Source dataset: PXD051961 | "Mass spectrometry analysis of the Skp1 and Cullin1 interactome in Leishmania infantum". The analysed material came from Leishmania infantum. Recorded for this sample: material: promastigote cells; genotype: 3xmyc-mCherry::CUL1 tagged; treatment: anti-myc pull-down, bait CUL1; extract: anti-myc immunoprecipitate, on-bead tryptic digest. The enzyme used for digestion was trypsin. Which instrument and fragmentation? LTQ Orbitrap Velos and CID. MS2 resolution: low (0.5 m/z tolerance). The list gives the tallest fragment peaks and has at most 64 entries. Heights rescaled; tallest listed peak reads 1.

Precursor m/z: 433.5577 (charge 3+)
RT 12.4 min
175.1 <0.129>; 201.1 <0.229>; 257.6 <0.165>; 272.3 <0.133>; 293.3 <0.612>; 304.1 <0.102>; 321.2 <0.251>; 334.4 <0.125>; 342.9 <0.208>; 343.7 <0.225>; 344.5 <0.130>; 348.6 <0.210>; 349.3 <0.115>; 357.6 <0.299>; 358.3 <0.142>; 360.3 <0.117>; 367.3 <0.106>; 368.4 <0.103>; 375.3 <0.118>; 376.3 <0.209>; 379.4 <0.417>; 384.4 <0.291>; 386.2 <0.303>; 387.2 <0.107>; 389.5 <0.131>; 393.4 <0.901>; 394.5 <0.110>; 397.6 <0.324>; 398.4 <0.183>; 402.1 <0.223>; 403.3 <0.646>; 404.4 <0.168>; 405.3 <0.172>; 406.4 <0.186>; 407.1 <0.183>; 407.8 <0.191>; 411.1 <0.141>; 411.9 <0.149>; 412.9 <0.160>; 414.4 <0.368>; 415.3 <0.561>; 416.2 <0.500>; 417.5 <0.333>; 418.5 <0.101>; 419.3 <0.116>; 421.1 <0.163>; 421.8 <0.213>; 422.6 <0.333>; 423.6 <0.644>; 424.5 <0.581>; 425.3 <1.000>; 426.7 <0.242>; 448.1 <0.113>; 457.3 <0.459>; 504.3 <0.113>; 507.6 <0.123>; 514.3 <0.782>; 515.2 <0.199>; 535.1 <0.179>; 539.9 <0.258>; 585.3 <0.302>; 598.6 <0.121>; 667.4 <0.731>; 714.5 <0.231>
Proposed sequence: GSFHSVVAGANPR, confident, 99%
Elemental formula: C56H87N19O17 | Error: -1.1 ppm | Bond coverage: 8 of 12 | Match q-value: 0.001 | Protein: Uncharacterized protein (LINJ_27_0230, A0A381MKM9) | Organism: Leishmania infantum | Order not fixed by the main ion series: G1-F3, H4-V6
Labelled peaks: 175.1 is y1, 272.3 is y2, 293.3 is y6++, 342.9 is y7++, 357.6 is b7++, 386.2 is y3, 387.2 is y3 isotope, 393.4 is b8++, 421.8 is b9++, 457.3 is y4, 504.3 is y10++, 514.3 is y5, 515.2 is y5 isotope, 585.3 is y6, 714.5 is b7